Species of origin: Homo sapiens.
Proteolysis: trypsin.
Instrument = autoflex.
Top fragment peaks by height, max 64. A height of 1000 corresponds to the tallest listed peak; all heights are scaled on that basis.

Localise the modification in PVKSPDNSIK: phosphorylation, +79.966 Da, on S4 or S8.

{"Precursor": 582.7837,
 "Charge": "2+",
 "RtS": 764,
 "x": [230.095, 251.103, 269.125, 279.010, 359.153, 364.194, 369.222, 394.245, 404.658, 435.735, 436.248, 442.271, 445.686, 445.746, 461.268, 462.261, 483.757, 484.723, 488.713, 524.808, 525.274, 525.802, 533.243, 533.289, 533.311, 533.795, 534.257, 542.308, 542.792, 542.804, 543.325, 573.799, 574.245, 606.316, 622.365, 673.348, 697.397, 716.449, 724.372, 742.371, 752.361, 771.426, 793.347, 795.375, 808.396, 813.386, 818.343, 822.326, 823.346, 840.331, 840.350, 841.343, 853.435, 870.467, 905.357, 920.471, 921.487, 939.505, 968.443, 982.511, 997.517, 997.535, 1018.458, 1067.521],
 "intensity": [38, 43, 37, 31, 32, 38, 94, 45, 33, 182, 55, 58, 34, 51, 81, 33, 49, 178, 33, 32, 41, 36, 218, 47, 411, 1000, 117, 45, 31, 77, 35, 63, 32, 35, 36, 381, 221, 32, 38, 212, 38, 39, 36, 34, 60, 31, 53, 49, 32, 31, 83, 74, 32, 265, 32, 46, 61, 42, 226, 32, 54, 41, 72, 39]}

The evidence from y4 at 461.268, y6 at 673.348 and b7 at 818.343 fits S4 and not S8. PVKS[Phospho]PDNSIK, with S4 as the site.

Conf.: near certain, 99%
Interpreted peaks: 461.268 (y4); 673.348 (y6 +PD); 840.350 (y7 +S[Phospho]); 968.443 (y8 +K); 484.723 (y8^2); 1067.521 (y9 +V); 534.257 (y9^2); 818.343 (b7); 1018.458 (b9 +SI); 742.371 (y7-98); 822.326 (y7-18); 870.467 (y8-98); 435.735 (y8-98^2); 394.245 (b4-98); 606.316 (b6-98); 920.471 (b9-98); 533.795 (prec-98^2)